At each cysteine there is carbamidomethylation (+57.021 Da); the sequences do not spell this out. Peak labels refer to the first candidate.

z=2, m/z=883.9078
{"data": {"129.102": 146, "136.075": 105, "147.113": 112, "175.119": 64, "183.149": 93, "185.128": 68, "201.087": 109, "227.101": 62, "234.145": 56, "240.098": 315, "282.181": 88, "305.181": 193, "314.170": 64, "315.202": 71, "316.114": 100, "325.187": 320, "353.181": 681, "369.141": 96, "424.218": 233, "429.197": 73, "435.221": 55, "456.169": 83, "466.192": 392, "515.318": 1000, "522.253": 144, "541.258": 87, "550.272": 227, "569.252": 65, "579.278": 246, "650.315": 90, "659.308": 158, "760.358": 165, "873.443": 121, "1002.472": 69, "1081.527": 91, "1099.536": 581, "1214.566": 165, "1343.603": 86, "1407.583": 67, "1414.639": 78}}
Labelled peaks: 147.113 (y1), 435.221 (y4), 522.253 (y5), 659.308 (y6), 760.358 (y7), 873.443 (y8), 1002.472 (y9), 1099.536 (y10), 550.272 (y10(2+)), 1214.566 (y11), 1343.603 (y12), 1414.639 (y13), 240.098 (b2), 353.181 (b3), 424.218 (b4), 129.102 (y1-H2O), 1081.527 (y10-H2O), 325.187 (a3), 185.128 (int IA), 201.087 (int AE), 227.101 (int PE), 314.170 (int IAE), 316.114 (int AED), 429.197 (int IAED)
Proposed sequence: (-17.03)-QQIAEDPELTHSSSNK
How sure: 90%
Alternatives: none
Mods: cyclisation to pyroglutamate on the N-terminus
Chemical formula: C73H115N21O30
Precursor error: -6.1 ppm
Backbone bonds with an ion: 12 of 15
From protein: Ras-related protein Rab-23 (RAB23, Q9ULC3)
Neutral mass: 1765.801 Da
Order not shown by the fragments: Q1-Q2, S13-N15

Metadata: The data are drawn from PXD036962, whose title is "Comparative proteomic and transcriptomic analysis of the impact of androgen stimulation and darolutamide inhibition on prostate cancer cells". The sample comes from Homo sapiens. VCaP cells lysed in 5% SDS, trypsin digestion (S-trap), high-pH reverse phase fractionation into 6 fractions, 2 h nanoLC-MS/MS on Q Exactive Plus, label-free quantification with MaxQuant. Sample details: strain: VCaP; material: prostate cancer cell line. enzyme=trypsin. Instrument and fragmentation method: Q Exactive Plus, HCD.